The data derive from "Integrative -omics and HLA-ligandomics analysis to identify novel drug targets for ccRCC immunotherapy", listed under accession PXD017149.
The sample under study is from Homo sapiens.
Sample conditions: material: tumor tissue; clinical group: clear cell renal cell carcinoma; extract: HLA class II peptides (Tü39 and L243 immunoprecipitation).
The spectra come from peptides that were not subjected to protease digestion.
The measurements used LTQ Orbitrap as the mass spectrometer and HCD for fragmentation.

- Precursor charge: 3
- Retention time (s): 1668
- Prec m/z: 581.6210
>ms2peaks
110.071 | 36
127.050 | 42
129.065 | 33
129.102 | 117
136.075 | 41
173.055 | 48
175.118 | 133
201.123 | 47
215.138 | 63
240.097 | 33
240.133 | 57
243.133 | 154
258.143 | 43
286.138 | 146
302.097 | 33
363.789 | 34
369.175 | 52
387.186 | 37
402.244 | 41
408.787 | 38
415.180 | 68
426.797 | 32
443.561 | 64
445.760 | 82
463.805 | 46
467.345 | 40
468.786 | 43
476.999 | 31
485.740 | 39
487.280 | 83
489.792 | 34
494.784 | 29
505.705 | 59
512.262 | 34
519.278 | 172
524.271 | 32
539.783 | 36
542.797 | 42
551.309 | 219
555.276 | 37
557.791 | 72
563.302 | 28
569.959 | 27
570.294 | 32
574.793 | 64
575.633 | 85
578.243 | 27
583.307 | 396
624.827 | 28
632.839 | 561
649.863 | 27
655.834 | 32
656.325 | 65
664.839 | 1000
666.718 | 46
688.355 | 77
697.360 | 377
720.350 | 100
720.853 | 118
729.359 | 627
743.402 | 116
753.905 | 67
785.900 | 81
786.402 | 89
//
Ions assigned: 136.075 = Imm-Y, 173.055 = b2, 175.118 = y1, 215.138 = int LE-CO, 243.133 = int LE, 258.143 = a3, 286.138 = b3, 387.186 = a4, 402.244 = y7^2+, 415.180 = b4, 445.760 = y8^2+, 487.280 = y9-CH4SO^2+, 519.278 = y9^2+, 524.271 = y13^3+, 551.309 = y10-CH4SO^2+, 574.793 = y10-NH3^2+, 578.243 = b5, 583.307 = y10^2+, 632.839 = y11-CH4SO^2+, 655.834 = y11-H2O^2+, 656.325 = y11-NH3^2+, 664.839 = y11^2+, 697.360 = y12-CH4SO^2+, 720.350 = y12-H2O^2+, 720.853 = y12-H2O^2+ isotope, 729.359 = y12^2+, 753.905 = y13-CH4SO^2+, 785.900 = y13^2+, 786.402 = y13^2+ isotope
Putative IDs: {"GDLEYQM[+15.9949]STTARAKR": "99%"}
Modified residues: oxidation on M7
Formula: C71H119N23O26S
Calculated monoisotopic mass: 1741.8417 Da
Precursor mass error: -0.3 ppm
Matched intensity: 75%
Bonds covered: 8 of 14
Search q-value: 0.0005
Protein match: Junction plakoglobin (JUP, P14923)